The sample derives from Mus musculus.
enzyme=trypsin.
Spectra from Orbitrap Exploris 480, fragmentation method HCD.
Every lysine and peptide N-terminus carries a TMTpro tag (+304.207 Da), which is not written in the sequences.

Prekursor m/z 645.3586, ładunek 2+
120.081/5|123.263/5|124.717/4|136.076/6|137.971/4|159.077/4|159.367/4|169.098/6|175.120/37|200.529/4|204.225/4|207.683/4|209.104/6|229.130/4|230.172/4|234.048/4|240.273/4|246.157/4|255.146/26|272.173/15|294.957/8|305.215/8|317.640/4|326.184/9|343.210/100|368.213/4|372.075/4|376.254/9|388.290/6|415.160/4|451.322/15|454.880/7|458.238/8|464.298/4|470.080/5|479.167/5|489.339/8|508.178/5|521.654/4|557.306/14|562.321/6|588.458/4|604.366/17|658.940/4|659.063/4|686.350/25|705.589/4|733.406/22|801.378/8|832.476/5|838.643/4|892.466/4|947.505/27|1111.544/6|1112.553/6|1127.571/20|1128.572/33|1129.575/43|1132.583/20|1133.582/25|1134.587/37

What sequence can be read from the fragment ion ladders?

With m/z 645.3586 and charge 2+, the precursor has a neutral mass of 1288.703 Da.

The y-ion series, read from the C-terminus, with a start of 19.018 (water plus a proton):
y1 175.120: +156.102 = R
y2 272.173: +97.053 = P
y3 343.210: +71.037 = A
y4 458.238: +115.028 = D
y5 557.306: +99.068 = V
y6 686.350: +129.044 = E
y7 801.378: +115.028 = D
Taking the last y ion from MH+ leaves 488.33 = a gap consistent with A + L/I, after taking off the terminal +304.21

b series (read from the N-terminus; start 1.007, a proton):
b1 376.254: +375.247 = A with the terminal +304.21
b2 489.339: +113.085 = L/I
b3 604.366: +115.027 = D
b4 733.406: +129.040 = E
b5 832.476: +99.070 = V
b6 947.505: +115.029 = D
End of the b ladder to MH+ - H2O: 324.19 = a stretch that the mass alone does not identify

The match is ALDEVDAPR (calculated mass 1288.695 Da). The steps do not tell L from I, so the letters chosen there are not shown by the ladders.

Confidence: 0.99
Assigned peaks: {"int(AP)": 169.098, "y1": 175.120, "y2-17": 255.146, "y2": 272.173, "whole tag": 305.215, "y3-17": 326.184, "y3": 343.210, "b1": 376.254, "y4": 458.238, "b2": 489.339, "y5": 557.306, "b3": 604.366, "y6": 686.350, "b4": 733.406, "y7": 801.378, "b5": 832.476, "b6": 947.505}